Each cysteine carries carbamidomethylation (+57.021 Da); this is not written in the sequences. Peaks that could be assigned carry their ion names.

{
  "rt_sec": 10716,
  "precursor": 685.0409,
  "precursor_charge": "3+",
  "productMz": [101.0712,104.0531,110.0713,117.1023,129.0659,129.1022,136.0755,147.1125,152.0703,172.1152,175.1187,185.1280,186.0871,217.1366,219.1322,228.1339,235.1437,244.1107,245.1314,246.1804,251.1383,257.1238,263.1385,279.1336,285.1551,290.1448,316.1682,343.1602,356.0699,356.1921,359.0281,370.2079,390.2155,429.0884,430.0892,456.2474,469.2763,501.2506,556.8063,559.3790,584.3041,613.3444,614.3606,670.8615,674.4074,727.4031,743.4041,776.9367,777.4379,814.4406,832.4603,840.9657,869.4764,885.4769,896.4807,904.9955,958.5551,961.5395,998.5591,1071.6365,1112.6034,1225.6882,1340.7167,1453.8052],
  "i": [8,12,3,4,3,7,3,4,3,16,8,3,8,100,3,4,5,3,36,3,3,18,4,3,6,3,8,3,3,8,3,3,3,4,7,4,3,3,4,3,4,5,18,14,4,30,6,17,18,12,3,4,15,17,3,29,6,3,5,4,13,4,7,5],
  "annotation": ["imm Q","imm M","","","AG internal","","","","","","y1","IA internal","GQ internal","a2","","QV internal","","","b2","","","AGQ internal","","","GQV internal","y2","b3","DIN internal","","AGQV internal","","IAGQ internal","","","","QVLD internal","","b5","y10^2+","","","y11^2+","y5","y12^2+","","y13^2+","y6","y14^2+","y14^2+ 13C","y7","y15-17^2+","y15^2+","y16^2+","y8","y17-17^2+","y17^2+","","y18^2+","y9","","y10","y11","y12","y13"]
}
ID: MIAGQVLDINLAAEPKVN(+0.98)R, probability 99%
Modified residues: deamidation on N18
Chemical formula: C89H153N25O28S
Precursor error: -1.4 ppm
Matched intensity: 82%
Bond coverage: 16 of 18
From protein: Heterogeneous nuclear ribonucleoproteins C1/C2 (HNRNPC, P07910)
Species: Homo sapiens
Stretches of unproven order: P15-V17

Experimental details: The sample derives from Homo sapiens. Sample details: strain: K562; material: nuclei; treatment: UV crosslinking; dose: 0.4 J/cm2 UVC; extract: serial poly(A) RNA interactome capture; method: nanoLC-MS/MS Q Exactive Plus, data-dependent; fraction: strong anion exchange pH 11. The protein sample was treated with trypsin for digestion. Fragmentation = HCD.